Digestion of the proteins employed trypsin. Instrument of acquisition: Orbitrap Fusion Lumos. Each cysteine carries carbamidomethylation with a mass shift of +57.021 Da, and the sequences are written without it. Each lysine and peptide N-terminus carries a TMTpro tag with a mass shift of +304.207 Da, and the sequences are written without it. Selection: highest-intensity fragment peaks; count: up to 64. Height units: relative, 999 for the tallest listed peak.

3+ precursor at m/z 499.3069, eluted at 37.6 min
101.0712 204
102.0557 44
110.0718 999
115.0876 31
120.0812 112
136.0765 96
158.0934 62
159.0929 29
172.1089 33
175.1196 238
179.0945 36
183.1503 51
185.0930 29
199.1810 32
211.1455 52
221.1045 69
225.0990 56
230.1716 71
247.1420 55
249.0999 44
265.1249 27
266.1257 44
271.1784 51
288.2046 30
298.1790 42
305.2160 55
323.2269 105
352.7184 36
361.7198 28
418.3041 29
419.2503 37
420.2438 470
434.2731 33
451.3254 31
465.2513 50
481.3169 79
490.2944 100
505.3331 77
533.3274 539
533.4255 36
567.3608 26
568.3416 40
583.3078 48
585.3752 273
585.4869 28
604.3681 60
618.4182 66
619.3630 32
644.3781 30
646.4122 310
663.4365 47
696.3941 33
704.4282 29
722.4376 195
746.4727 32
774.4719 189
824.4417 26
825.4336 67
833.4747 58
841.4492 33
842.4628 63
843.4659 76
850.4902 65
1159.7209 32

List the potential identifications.
DLLQHSPLLR 90%

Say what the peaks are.
110.0718 is H immonium, 533.3274 is b2, 420.2438 is b1, 646.4122 is b3, 585.3752 is y5, 175.1196 is y1, 101.0712 is Q immonium, 722.4376 is y6, 774.4719 is b4, 481.3169 is y4-NH3, 505.3331 is a2, 618.4182 is a3, 850.4902 is y7, 158.0934 is y1-NH3, 833.4747 is y7-NH3, 225.0990 is internal-HS, 305.2160 is whole tag, 211.1455 is internal-PL, 183.1503 is internal-PL-CO, 271.1784 is y2-NH3, 266.1257 is internal-QH, 298.1790 is internal-SPL, 352.7184 is y6-H2O^2+, 746.4727 is a4, 288.2046 is y2, 704.4282 is y6-H2O, 185.0930 is internal-SP, 361.7198 is y6^2+, 567.3608 is y5-H2O

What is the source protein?
Leucine-rich repeat and transmembrane domain-containing protein 2 (Lrtm2, Q8BGX3), residues 134 to 143.

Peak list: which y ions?
y1, y2, y5, y6 and y7.